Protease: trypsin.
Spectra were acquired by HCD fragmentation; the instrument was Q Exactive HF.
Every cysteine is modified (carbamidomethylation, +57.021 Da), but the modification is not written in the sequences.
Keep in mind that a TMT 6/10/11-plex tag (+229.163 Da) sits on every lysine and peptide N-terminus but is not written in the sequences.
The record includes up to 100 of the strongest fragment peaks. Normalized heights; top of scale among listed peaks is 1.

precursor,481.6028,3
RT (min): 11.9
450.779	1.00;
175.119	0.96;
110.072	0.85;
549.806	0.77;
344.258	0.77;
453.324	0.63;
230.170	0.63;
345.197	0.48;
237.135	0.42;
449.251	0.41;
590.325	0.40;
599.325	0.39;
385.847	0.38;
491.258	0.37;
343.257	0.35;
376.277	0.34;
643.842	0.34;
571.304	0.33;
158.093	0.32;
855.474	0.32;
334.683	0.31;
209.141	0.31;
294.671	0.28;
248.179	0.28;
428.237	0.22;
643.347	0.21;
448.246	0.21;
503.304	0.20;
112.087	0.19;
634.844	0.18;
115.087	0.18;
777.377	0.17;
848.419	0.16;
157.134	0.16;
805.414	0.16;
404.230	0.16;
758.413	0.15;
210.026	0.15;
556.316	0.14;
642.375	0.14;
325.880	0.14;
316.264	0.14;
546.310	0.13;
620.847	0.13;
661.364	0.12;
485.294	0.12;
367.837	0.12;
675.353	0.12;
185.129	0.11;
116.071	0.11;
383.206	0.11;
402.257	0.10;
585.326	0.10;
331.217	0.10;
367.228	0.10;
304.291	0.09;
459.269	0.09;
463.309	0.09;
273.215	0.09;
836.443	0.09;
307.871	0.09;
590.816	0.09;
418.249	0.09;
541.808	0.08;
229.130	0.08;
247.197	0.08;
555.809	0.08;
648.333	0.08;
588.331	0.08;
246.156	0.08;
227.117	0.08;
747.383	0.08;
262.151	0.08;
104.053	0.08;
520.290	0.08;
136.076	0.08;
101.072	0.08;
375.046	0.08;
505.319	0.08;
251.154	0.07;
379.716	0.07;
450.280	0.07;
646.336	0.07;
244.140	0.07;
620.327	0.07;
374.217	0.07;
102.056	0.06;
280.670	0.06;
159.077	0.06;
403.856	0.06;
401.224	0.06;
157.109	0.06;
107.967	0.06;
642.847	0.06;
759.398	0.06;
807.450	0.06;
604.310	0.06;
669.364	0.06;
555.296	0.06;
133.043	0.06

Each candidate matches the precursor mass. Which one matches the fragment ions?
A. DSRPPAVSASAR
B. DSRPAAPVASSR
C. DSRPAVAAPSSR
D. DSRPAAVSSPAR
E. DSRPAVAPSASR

Candidate A.

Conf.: 0.99
Fragment assignments: [(112.087, "immonium R-17"), (157.109, "y1-18"), (158.093, "y1-17"), (175.119, "y1"), (229.130, "y2-17"), (230.170, "cleaved tag"), (246.156, "y2"), (294.671, "b3(2+)"), (334.683, "b4-17(2+)"), (345.197, "b1"), (379.716, "y8(2+)"), (383.206, "b5-17(2+)"), (404.230, "y4"), (428.237, "y9(2+)"), (491.258, "y5"), (520.290, "b8(2+)"), (549.806, "y11(2+)"), (555.809, "b9(2+)"), (571.304, "b3-17"), (588.331, "b3"), (590.325, "y6"), (590.816, "b10-17(2+)"), (599.325, "b10(2+)"), (634.844, "b11(2+)"), (643.347, "y7-18"), (661.364, "y7"), (758.413, "y8"), (836.443, "b6-17"), (855.474, "y9")]